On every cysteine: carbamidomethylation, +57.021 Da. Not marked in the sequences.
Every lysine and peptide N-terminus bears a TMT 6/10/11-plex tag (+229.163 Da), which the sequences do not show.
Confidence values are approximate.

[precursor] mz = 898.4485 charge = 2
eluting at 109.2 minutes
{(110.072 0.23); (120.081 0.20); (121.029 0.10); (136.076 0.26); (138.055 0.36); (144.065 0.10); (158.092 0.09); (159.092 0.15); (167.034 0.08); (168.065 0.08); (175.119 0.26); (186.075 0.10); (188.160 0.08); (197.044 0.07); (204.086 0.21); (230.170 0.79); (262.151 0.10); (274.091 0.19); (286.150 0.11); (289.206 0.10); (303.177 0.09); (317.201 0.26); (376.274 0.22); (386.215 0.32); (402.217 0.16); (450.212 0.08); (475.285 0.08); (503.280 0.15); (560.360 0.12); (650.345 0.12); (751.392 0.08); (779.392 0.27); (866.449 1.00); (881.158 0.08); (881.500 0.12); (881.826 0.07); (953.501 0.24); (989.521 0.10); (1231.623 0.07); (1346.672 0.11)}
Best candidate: SWFEPLLEDM(ox)QR
Match probability: 0.99
Modifications: oxidation on M10
Chemical formula: C78[13C]4H123N18[15N]O24S
Calculated mass: 1794.8814 Da
Explained intensity: 62%
Fragment annotation:
imm F 120.081
y_1-NH3 158.092
imm W 159.092
y_1 175.119
tag ion 230.170
y_2-NH3 286.150
a_1 289.206
y_2 303.177
b_1 317.201
y_3-CH4SO 386.215
y_3 450.212
a_2 475.285
b_2 503.280
b_3 650.345
a_4 751.392
b_4 779.392
prec-CH4SO 2+ 866.449
y_8-CH4SO 953.501
b_6 989.521
b_9 1346.672

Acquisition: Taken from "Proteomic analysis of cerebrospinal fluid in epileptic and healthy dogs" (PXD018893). The sample is from Canis lupus familiaris. Digestion enzyme: trypsin. MS/MS acquired on Q Exactive Plus.